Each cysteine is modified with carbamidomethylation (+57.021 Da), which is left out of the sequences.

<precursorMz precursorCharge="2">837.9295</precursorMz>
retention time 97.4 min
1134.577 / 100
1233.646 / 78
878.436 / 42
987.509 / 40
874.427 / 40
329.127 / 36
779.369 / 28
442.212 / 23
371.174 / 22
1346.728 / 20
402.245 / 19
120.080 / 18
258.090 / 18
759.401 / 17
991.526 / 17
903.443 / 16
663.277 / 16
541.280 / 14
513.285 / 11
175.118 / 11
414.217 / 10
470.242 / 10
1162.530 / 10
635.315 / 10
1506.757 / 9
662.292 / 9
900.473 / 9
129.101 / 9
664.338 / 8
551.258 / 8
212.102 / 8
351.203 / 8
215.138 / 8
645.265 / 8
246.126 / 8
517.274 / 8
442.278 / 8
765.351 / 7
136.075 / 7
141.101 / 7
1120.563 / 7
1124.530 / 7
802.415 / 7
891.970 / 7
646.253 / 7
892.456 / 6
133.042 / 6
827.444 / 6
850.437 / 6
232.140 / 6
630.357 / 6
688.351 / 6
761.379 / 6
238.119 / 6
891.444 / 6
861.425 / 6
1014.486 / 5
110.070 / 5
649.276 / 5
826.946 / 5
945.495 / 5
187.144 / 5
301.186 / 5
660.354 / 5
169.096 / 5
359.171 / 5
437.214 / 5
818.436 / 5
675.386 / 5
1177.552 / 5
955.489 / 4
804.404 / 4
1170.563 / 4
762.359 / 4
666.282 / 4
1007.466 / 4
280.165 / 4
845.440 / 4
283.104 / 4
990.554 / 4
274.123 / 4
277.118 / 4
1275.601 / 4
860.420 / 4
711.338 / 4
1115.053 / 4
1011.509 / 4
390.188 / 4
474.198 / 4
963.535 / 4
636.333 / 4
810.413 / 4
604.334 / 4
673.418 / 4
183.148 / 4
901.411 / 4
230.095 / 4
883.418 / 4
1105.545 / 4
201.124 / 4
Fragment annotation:
m/z 175.118: y1+ +R
m/z 232.140: y2+ +G
m/z 402.245: y4+ +AV
m/z 517.274: y5+ +D
m/z 630.357: y6+ +I
m/z 759.401: y7+ +E
m/z 874.427: y8+ +D
m/z 987.509: y9+ +I
m/z 1134.577: y10+ +F
m/z 1233.646: y11+ +V
m/z 1346.728: y12+ +I
m/z 1506.757: y13+ +C
m/z 802.415: y14++ +P
m/z 169.096: b2+ +AP
m/z 329.127: b3+ +C
m/z 442.212: b4+ +I
m/z 541.280: b5+ +V
m/z 688.351: b6+ +F
m/z 141.101: a2+
m/z 414.217: a4+
m/z 513.285: a5+
m/z 660.354: a6+
m/z 230.095: internal PC-CO
m/z 246.126: internal CI-CO
m/z 258.090: internal PC
m/z 274.123: internal CI
m/z 371.174: internal PCI
m/z 470.242: internal PCIV
m/z 120.080: Imm-F
m/z 133.042: Imm-C(cam)
Putative peptide: APCIVFIDEIDAVGR [confident, 99%]
Theoretical neutral mass: 1673.8447 Da | Precursor mass error: -0.1 ppm | Share of listed intensity explained: 54% | Backbone bonds with an ion: 13 of 14 | Taxon: Pisum sativum | Order not shown by the fragments: A12-V13

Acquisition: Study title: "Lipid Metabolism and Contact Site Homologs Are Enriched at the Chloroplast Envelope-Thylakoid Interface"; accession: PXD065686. Source organism: Lathyrus oleraceus. Sample details: material: chloroplast membrane fraction; extract: sucrose gradient membrane fraction, in-gel tryptic digest. The sample was digested using trypsin. The mass spectrometer used for acquisition was Orbitrap Eclipse.